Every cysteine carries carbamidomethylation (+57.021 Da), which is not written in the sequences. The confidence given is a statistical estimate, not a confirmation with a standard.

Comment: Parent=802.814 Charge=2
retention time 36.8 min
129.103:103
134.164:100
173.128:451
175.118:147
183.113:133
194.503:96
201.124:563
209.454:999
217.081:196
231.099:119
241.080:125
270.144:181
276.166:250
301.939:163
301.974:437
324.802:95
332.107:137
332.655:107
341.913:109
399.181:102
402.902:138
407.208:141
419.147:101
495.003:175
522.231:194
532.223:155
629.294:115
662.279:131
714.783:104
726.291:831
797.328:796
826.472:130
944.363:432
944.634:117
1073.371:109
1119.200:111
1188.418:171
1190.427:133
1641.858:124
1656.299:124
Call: ISSEDEM(ox)AGM(ox)DMTR [99%]
Modifications: oxidation on M7 and oxidation on M10
Molecular formula: C60H101N17O28S3
Explained intensity: 55%
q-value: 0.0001
Protein match: Ammonium transporter 1 member 1 (AMT1-1, P54144)
Position in protein: 448-461
Species: Arabidopsis thaliana
Precursor neutral mass: 1603.613 Da
Order not fixed by the main ion series: I1-S2, S3-E4, G9-M10
Assigned peaks: 173.128 (a2) | 175.118 (y1) | 183.113 (b2-H2O) | 201.124 (b2) | 217.081 (internal SE) | 270.144 (b3-H2O) | 276.166 (y2) | 332.107 (internal SED) | 399.181 (b4-H2O) | 407.208 (y3) | 522.231 (y4) | 532.223 (b5) | 726.291 (y6) | 797.328 (y7) | 944.363 (y8) | 1188.418 (y10)

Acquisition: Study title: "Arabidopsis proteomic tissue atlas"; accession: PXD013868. Sample species: Arabidopsis thaliana. The sample: strain: Columbia-0; genotype: wild type. Protease used: trypsin. Spectra from Q Exactive HF, fragmentation method HCD.